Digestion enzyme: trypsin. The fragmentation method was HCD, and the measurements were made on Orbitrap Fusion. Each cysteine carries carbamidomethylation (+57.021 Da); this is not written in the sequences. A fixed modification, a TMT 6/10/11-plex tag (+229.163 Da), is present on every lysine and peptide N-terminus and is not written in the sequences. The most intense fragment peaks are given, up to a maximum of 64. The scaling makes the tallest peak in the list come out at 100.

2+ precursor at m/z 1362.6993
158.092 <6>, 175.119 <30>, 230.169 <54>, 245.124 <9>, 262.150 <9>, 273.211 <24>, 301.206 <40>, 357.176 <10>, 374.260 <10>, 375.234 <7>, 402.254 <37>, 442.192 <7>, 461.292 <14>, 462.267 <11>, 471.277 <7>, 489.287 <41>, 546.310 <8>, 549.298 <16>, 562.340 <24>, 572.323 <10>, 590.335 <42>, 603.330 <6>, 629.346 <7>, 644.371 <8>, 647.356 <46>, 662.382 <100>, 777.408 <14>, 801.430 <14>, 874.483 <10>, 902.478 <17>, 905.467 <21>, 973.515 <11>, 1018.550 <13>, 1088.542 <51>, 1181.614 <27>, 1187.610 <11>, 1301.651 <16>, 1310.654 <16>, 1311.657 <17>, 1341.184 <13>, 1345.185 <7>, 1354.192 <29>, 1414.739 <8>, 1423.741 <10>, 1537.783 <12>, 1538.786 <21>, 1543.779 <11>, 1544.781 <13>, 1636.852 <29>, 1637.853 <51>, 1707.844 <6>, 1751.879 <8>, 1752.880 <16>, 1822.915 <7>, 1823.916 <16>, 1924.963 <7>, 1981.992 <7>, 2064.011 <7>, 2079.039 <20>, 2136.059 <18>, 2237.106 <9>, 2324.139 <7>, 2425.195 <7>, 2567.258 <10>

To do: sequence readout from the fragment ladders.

Neutral mass 2723.384 Da (precursor m/z 1362.6993, 2+).

The y-ion series, read from the C-terminus, with a start of 19.018 (water plus a proton):
y1 175.119: +156.101 = R
y2 262.150: +87.031 = S
y3 375.234: +113.084 = L/I
y4 462.267: +87.033 = S
y5 549.298: +87.031 = S
y6 662.382: +113.084 = L/I
y7 777.408: +115.026 = D
y8 905.467: +128.059 = Q
y9 1018.550: +113.083 = L/I
y10 1181.614: +163.064 = Y
y11 1310.654: +129.040 = E
y12 1423.741: +113.087 = L/I
y13 1537.783: +114.042 = N
y14 1636.852: +99.069 = V
y15 1751.879: +115.027 = D
y16 1822.915: +71.036 = A
Subtracting the last y ion from MH+: 901.48 = a stretch that the mass alone does not identify

Starting from a proton (1.007), the b series reads from the N-terminus:
b1 301.206: +300.199 = A with the terminal +229.16
b2 402.254: +101.048 = T
b3 489.287: +87.033 = S
b4 590.335: +101.048 = T
b5 647.356: +57.021 = G
b7 801.430: +154.074 = tentatively G + P, order unknown
b8 902.478: +101.048 = T
b9 973.515: +71.037 = A
b10 1088.542: +115.027 = D
b11 1187.610: +99.068 = V
b12 1301.651: +114.041 = N
b13 1414.739: +113.088 = L/I
b14 1543.779: +129.040 = E

Sequence with mass gaps: ATSTG[gap 154.074]TADVNLEYLQDLSSLSR. L = Leu or Ile.

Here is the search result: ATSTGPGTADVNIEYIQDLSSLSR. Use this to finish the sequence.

PG accounts for the 154.074 gap (calc. 154.074).
The whole peptide comes to 2723.382 Da, against 2723.384 measured.

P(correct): 99%
Annotated peaks:
m/z 175.119: y_1
m/z 262.150: y_2
m/z 375.234: y_3
m/z 462.267: y_4
m/z 549.298: y_5
m/z 662.382: y_6
m/z 777.408: y_7
m/z 905.467: y_8
m/z 1018.550: y_9
m/z 1181.614: y_10
m/z 1310.654: y_11
m/z 1423.741: y_12
m/z 1537.783: y_13
m/z 1636.852: y_14
m/z 1751.879: y_15
m/z 1822.915: y_16
m/z 301.206: b_1
m/z 402.254: b_2
m/z 489.287: b_3
m/z 590.335: b_4
m/z 647.356: b_5
m/z 801.430: b_7
m/z 902.478: b_8
m/z 973.515: b_9
m/z 1088.542: b_10
m/z 1187.610: b_11
m/z 1301.651: b_12
m/z 1414.739: b_13
m/z 1543.779: b_14
m/z 158.092: y_1-NH3
m/z 245.124: y_2-NH3
m/z 644.371: y_6-H2O
m/z 471.277: b_3-H2O
m/z 572.323: b_4-H2O
m/z 629.346: b_5-H2O
m/z 273.211: a_1
m/z 374.260: a_2
m/z 461.292: a_3
m/z 562.340: a_4
m/z 874.483: a_8
m/z 1354.192: p-NH3 2+
m/z 357.176: internal NIE
m/z 442.192: internal PGTAD
m/z 230.169: cleaved tag
m/z 1311.657: y_11 isotope
m/z 1538.786: y_13 isotope
m/z 1544.781: b_14 isotope
m/z 1637.853: y_14 isotope
m/z 1752.880: y_15 isotope